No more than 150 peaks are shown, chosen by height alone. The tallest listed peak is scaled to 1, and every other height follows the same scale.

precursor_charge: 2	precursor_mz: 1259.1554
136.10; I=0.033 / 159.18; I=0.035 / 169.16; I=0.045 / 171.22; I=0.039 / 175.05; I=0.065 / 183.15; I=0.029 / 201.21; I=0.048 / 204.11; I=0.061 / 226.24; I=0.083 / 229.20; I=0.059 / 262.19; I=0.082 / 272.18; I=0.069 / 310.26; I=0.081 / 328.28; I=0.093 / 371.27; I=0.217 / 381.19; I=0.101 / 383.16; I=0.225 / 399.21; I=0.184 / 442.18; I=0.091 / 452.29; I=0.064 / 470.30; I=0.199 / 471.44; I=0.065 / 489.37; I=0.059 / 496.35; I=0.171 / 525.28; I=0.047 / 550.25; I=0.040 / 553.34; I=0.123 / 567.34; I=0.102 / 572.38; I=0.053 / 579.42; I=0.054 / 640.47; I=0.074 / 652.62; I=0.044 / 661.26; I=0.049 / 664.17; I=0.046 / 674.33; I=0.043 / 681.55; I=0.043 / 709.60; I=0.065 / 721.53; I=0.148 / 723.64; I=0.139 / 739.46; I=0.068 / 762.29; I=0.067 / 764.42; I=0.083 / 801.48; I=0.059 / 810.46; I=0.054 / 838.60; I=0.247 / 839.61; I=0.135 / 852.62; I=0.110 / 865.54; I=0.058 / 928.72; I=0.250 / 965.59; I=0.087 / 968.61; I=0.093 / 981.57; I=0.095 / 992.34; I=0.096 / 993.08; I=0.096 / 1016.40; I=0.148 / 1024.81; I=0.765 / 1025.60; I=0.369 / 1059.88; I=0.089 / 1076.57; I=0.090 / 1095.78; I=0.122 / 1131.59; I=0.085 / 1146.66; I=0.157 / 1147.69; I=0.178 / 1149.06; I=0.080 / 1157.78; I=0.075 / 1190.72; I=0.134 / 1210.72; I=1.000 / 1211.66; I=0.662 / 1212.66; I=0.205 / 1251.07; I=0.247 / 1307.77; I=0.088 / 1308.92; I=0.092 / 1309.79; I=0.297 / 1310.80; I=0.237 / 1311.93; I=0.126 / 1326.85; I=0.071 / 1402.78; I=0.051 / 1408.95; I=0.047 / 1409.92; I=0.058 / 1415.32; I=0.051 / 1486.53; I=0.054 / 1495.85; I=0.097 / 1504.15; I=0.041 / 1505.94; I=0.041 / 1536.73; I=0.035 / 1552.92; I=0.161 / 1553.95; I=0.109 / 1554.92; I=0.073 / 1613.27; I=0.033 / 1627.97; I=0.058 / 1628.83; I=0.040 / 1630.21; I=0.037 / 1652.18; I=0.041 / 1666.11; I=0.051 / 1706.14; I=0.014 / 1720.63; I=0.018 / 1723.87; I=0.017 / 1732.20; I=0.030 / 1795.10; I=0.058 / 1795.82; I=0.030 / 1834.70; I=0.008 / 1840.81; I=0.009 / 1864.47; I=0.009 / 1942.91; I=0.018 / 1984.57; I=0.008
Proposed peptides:
- EVVAAPGVELGSVVPFTTM[+15.9949]QGAVSR | 0.99
Mods: oxidation on M19
Chemical formula: C110H181N29O36S
Share of listed intensity explained: 51%
Backbone bonds with an ion: 17 of 24
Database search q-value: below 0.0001
Matched peaks: 1210.72 [y11] | 1024.81 [y20²⁺] | 1211.66 [y11 isotope] | 1309.79 [y12] | 1251.07 [precursor-NH3²⁺] | 1310.80 [y12 isotope] | 371.27 [a4] | 470.30 [b5] | 399.21 [b4] | 1552.92 [y15] | 723.64 [b8] | 1190.72 [b13-H2O] | 1095.78 [y22²⁺ or y10-H2O] | 852.62 [b9] | 1553.95 [y15 isotope] | 567.34 [b6] | 381.19 [b4-H2O] | 1495.85 [y14] | 328.28 [b3] | 1307.77 [b14] | 965.59 [b10] | 764.42 [y7] | 262.19 [y2] | 310.26 [b3-H2O] | 175.05 [y1] | 452.29 [b5-H2O] | 229.20 [b2] | 489.37 [y5] | 865.54 [y8] | 1795.10 [y17] | 1666.11 [y16] | 201.21 [a2] | 1408.95 [y13]

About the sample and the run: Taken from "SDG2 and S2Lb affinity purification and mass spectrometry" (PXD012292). Origin (species): Arabidopsis thaliana. Enzymatic digestion was performed using trypsin. Note that the instrument was Orbitrap Fusion. Fragment tolerance: 0.5 m/z.